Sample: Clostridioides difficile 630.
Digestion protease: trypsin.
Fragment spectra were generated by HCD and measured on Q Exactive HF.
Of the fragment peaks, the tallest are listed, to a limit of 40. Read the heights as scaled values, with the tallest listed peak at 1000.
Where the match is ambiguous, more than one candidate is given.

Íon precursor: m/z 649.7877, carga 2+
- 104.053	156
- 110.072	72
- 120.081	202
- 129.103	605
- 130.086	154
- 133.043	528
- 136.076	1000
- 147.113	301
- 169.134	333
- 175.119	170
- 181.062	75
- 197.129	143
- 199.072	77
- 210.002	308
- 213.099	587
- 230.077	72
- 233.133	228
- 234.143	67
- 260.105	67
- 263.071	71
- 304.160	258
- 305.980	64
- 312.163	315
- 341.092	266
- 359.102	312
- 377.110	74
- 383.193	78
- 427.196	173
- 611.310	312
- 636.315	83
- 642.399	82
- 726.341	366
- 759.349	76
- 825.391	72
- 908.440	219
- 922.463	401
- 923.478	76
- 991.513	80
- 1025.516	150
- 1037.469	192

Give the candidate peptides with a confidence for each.
ESC(+57.02)PVDAIDVH(+57.02)
Confidence: very likely, 90%

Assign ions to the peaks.
  110.07 Imm-H
  133.04 Imm-C(cam)
  199.07 b2-H2O
  213.10 y1
  312.16 y2
  359.10 b3-H2O
  377.11 b3
  383.19 internal-PVDA
  427.20 y3
  611.31 y5
  726.34 y6
  922.46 y8

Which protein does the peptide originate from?
Ferredoxin (CD630_15951, F3Y633), residues 52 to 62.

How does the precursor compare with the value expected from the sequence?
Theory gives m/z 649.7877; the error is then 0.0 ppm.

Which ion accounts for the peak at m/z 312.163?
For m/z 312.163, the assignment is y2: the last 2 residues (VH), charge 1+.